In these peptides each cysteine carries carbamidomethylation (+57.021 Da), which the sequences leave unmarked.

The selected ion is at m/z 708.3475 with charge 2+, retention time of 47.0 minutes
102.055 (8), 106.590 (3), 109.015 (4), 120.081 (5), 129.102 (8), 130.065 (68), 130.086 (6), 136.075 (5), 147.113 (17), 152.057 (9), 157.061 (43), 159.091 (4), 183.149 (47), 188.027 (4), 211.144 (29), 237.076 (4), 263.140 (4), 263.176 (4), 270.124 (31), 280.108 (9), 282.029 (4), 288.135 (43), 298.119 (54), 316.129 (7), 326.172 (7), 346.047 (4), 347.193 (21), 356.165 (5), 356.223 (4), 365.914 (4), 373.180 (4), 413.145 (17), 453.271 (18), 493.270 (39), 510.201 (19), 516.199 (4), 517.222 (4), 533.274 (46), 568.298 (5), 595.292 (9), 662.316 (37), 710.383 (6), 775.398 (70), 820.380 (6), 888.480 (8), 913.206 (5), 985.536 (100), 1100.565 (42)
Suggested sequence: EWDPIIEWAEK
Confidence in the match: 99%
Precursor mass error: +2.5 ppm; Matched intensity: 72%; Bond coverage: 8 of 10; Neutral mass: 1414.680 Da
Assigned peaks:
102.06: a1
129.10: y1-H2O
130.09: y1-NH3
147.11: y1
159.09: immonium W
183.15: int. PI-CO
211.14: int. PI
288.14: a2
298.12: b2-H2O
316.13: b2
326.17: int. DPI
347.19: y3
413.15: b3-H2O
453.27: int. PIIE
493.27: y8++
510.20: b4-H2O
533.27: y4
662.32: y5
710.38: int. PIIEWA
775.40: y6
888.48: y7
985.54: y8
1100.57: y9

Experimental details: Organism of origin: Homo sapiens. Conditions of this sample: run type: fraction series; strain: Hep3B; material: cells; health: hepatocellular carcinoma; method: Q Exactive, data-dependent LC-MS/MS; fraction: fraction 2. Fragmentation | HCD.